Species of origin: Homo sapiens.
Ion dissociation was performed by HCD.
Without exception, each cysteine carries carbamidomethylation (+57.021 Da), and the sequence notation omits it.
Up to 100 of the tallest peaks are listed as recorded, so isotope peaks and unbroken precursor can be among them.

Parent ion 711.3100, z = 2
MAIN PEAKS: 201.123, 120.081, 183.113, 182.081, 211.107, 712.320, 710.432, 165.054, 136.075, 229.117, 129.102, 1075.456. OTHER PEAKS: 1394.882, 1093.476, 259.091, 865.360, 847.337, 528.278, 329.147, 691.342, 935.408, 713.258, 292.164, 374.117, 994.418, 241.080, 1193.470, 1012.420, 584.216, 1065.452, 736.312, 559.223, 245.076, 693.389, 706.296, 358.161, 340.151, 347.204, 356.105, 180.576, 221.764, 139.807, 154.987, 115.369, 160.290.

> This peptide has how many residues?
Peptide length = 11 residues.

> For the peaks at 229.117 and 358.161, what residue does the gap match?
Gap of 129.044 observed, consistent with residue mass 129.043 for glutamate (E).

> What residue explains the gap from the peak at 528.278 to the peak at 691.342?
The gap amounts to 163.064; the matching residue is tyrosine (Y) at residue mass 163.063.

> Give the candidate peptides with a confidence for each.
EVEEDEYKAFY
Certainty: confident, 99%
Runners-up: none

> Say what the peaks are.
120.081 [immonium F], 136.075 [immonium Y], 182.081 [y1], 201.123 [a2], 211.107 [b2-H2O], 229.117 [b2], 241.080 [int(EE-H2O)], 245.076 [int(ED)], 259.091 [int(EE)], 292.164 [int(YK)], 329.147 [y2], 340.151 [b3-H2O], 347.204 [int(KAF)], 356.105 [int(EED-H2O)], 358.161 [b3], 374.117 [int(EED)], 528.278 [y4], 584.216 [b5-H2O], 691.342 [y5], 713.258 [b6-H2O], 935.408 [y7], 1075.456 [b9-H2O], 1093.476 [b9]

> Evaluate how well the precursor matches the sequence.
A theoretical m/z of 711.3090 puts the error at +1.4 ppm.

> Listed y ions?
y1, y2, y4, y5 and y7.

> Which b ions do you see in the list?
b2, b3 and b9.

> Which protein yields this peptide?
Endoplasmin (HSP90B1, P14625), residues 349 to 359.